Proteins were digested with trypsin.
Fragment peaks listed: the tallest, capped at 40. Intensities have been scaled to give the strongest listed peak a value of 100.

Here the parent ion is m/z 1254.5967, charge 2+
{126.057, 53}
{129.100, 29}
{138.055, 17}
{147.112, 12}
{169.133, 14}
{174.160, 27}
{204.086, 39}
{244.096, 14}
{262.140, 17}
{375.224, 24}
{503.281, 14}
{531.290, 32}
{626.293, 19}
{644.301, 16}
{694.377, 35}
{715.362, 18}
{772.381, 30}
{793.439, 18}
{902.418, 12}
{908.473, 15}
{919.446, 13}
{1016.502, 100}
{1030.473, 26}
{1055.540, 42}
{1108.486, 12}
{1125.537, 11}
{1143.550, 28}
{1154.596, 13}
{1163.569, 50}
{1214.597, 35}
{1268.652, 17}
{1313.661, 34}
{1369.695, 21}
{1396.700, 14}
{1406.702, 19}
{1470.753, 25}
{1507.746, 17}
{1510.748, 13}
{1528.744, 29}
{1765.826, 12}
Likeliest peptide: TWDAGLVEETGSVFPFGPDGAEVK 0.99
Calculated mass: 2507.1856 Da
Precursor error: -2.7 ppm
Matched intensity: 36%
Bonds covered: 12 of 23
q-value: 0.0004
Precursor neutral mass: 2507.179 Da
Peak assignments:
{126.057, 53} (n/a)
{129.100, 29} (n/a)
{138.055, 17} (n/a)
{147.112, 12} (y1)
{169.133, 14} (n/a)
{174.160, 27} (n/a)
{204.086, 39} (n/a)
{244.096, 14} (n/a)
{262.140, 17} (n/a)
{375.224, 24} (y3)
{503.281, 14} (y5)
{531.290, 32} (n/a)
{626.293, 19} (b6-H2O)
{644.301, 16} (b6)
{694.377, 35} (n/a)
{715.362, 18} (y7)
{772.381, 30} (y8)
{793.439, 18} (n/a)
{902.418, 12} (y9-NH3)
{908.473, 15} (n/a)
{919.446, 13} (y9)
{1016.502, 100} (y10)
{1030.473, 26} (n/a)
{1055.540, 42} (n/a)
{1108.486, 12} (n/a)
{1125.537, 11} (n/a)
{1143.550, 28} (n/a)
{1154.596, 13} (n/a)
{1163.569, 50} (y11)
{1214.597, 35} (n/a)
{1268.652, 17} (n/a)
{1313.661, 34} (n/a)
{1369.695, 21} (n/a)
{1396.700, 14} (n/a)
{1406.702, 19} (y14)
{1470.753, 25} (n/a)
{1507.746, 17} (y15)
{1510.748, 13} (n/a)
{1528.744, 29} (n/a)
{1765.826, 12} (y17)